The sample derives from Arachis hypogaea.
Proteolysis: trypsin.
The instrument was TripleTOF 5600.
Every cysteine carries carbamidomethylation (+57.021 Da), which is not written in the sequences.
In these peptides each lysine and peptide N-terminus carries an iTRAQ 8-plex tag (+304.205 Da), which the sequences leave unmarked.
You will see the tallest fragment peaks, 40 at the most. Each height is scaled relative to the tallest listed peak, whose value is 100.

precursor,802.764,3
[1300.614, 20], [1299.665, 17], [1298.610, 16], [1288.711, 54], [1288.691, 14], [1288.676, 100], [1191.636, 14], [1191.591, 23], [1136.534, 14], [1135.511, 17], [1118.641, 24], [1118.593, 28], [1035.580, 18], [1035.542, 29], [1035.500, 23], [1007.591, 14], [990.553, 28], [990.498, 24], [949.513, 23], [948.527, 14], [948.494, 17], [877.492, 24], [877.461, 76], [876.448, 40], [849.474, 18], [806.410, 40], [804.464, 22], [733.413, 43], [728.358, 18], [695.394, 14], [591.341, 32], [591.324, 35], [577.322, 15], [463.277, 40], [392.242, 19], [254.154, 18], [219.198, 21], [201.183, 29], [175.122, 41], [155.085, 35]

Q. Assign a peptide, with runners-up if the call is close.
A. SAQSQALQPGVSGSAGVTTLSR
Assignment confidence: 99%

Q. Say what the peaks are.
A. y(1) (175.122), b(1) (392.242), b(2) (463.277), y(5) (577.322), b(3) (591.341), y(7) (733.413), y(8) (804.464), a(6) (849.474), b(6) (877.461), y(10) (948.527), b(7) (990.553), y(11) (1035.542), b(8) (1118.593), y(13) (1191.636), y(14) (1288.691)

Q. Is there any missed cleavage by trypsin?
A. No site was missed.